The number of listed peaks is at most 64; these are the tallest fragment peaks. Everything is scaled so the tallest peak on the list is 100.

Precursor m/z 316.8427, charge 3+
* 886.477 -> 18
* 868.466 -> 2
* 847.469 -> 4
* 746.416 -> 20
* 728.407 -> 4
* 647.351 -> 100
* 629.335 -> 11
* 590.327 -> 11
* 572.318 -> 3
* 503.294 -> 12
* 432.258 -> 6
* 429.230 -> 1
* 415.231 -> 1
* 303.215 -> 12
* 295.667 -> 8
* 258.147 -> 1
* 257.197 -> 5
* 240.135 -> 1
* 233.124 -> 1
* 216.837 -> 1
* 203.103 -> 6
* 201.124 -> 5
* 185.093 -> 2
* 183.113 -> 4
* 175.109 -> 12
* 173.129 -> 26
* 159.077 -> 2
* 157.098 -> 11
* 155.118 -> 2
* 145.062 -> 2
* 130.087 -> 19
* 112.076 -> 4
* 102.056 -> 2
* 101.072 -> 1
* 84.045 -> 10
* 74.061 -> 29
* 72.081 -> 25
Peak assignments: 72.081 is Imm-V | 74.061 is a1 | 84.045 is Imm-E-H2O | 102.056 is Imm-E | 145.062 is internal-GS | 157.098 is internal-VG | 159.077 is internal-SA | 173.129 is internal-TV-CO | 175.109 is a2 | 183.113 is internal-TV-H2O | 185.093 is b2-H2O | 201.124 is internal-TV | 203.103 is b2 | 240.135 is internal-EK-H2O | 258.147 is internal-EK | 295.667 is y5²⁺ | 303.215 is y2 | 415.231 is y3-NH3 | 432.258 is y3 | 503.294 is y4 | 572.318 is y5-H2O | 590.327 is y5 | 629.335 is y6-H2O | 647.351 is y6 | 728.407 is y7-H2O | 746.416 is y7 | 847.469 is y8
Hits:
  TTVGSAEKR - 99%
Modified residues: none
Formula: C38H69N13O15
Calculated mass: 947.5036 Da
Precursor mass error: +2.8 ppm
Share of listed intensity explained: 86%
Bonds covered: 7 of 8
Protein match: Fatty acid synthase (FASN, P49327)
Residues: 1697-1705
Protein's organism: Homo sapiens
Observed mass: 947.506 Da

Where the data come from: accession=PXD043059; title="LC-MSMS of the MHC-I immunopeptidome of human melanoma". Material from Homo sapiens was analysed. Recorded for this sample: extract: MHC class I immunoprecipitated peptides. The samples were not digested with a protease. Run on orbitrap.